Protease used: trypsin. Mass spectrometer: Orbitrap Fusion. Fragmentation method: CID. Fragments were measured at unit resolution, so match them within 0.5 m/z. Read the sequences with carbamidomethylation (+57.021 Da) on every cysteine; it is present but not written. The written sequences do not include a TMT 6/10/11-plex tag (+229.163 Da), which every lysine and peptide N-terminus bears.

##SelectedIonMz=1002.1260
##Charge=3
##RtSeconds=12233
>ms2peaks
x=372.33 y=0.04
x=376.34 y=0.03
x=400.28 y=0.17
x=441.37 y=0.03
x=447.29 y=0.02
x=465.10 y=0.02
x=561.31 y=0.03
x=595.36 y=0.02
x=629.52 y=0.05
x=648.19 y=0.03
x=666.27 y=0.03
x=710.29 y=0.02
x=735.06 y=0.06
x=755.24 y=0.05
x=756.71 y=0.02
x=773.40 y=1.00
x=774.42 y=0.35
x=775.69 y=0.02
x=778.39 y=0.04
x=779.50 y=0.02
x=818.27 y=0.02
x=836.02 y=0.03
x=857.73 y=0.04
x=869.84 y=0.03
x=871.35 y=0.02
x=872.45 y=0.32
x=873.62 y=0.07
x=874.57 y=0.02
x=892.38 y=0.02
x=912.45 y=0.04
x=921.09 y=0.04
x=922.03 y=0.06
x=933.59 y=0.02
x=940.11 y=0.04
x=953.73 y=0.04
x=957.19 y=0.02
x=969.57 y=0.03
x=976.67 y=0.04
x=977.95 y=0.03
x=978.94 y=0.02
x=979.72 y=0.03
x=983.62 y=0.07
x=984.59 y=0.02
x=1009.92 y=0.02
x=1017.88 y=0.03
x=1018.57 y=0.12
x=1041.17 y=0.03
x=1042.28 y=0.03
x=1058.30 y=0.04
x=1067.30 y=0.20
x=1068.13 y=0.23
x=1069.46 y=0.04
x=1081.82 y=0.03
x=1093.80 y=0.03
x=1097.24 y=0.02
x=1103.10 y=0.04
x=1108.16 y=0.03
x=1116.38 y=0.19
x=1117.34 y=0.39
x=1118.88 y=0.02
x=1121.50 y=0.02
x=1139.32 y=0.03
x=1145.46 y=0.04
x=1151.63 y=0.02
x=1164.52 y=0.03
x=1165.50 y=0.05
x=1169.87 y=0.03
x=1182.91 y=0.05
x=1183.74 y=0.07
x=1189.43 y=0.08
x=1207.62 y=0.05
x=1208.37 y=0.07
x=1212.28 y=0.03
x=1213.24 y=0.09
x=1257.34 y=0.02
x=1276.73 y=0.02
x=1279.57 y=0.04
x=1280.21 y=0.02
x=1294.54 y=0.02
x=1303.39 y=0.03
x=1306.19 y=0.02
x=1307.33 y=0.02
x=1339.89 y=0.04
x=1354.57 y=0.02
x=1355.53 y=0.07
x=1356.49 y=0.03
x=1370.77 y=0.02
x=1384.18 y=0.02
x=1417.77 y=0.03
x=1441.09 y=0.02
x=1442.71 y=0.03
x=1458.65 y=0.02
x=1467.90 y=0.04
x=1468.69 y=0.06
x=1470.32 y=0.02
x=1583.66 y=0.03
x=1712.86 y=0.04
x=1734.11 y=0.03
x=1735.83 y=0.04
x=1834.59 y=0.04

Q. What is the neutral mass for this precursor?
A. Take the m/z, subtract 1.00728, multiply what remains by 3, and you get 3003.356 Da.

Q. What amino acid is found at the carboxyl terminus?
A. That is arginine (R).

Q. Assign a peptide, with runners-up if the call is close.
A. GLPS[Phospho]NNSLDFLDEEYEVPDLDGTR
Conf.: 0.95

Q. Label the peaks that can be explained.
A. 372.33 a2, 400.28 b2, 561.31 y5, 773.40 y7, 774.42 y7 M+1, 778.39 b5, 779.50 b5 M+1, 872.45 y8, 873.62 y8 M+1, 892.38 b6, 1067.30 b16++, 1116.38 b18-H3PO4++ or b17++, 1164.52 y10, 1207.62 b9, 1354.57 b10

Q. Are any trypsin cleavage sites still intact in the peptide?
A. Missed cleavages: none.

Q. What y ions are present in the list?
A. y5, y7, y8 and y10.

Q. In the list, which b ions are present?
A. b2, b5, b6, b9, b10 and b16.